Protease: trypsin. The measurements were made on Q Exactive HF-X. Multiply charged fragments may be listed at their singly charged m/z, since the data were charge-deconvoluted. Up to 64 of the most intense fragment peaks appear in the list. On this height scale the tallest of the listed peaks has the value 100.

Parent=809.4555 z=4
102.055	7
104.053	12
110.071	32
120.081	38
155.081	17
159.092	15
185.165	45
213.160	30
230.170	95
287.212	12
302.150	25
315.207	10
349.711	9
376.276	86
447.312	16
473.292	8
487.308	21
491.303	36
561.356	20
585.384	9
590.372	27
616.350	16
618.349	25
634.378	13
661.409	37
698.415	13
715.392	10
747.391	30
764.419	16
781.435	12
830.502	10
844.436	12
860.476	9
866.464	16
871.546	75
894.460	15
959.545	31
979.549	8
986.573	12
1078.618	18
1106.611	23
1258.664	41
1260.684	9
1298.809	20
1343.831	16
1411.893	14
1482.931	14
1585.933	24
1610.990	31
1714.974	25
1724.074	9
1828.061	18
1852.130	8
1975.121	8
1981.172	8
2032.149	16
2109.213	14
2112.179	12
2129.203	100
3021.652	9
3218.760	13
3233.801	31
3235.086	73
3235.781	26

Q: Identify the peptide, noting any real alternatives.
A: VLMEK[+229.1629]EFPGFLENQK[+229.1629]DPLAVDK[+229.1629]
Reliability: 0.99

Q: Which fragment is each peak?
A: 102.055 (Imm-E), 104.053 (Imm-M), 120.081 (Imm-F), 155.081 (int PG), 185.165 (a2), 213.160 (b2), 230.170 (whole tag), 302.150 (int FPG), 376.276 (y1), 473.292 (y2-18), 487.308 (int EK[+229.1629]), 491.303 (y2), 590.372 (y3), 616.350 (int EK[+229.1629]E), 618.349 (int MEK[+229.1629]), 634.378 (int K[+229.1629]EF), 661.409 (y4), 715.392 (int NQK[+229.1629]D), 747.391 (int MEK[+229.1629]E), 830.502 (b5), 871.546 (y6), 959.545 (b6), 979.549 (y13-17^2), 986.573 (y7), 1078.618 (a7), 1106.611 (b7), 1260.684 (b9), 1343.831 (y8), 1585.933 (y10), 1714.974 (y11), 1828.061 (y12), 1975.121 (y13), 2032.149 (y14), 2112.179 (y15-17), 2129.203 (y15)

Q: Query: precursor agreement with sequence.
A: Theory gives m/z 809.4567; the error is then -1.5 ppm.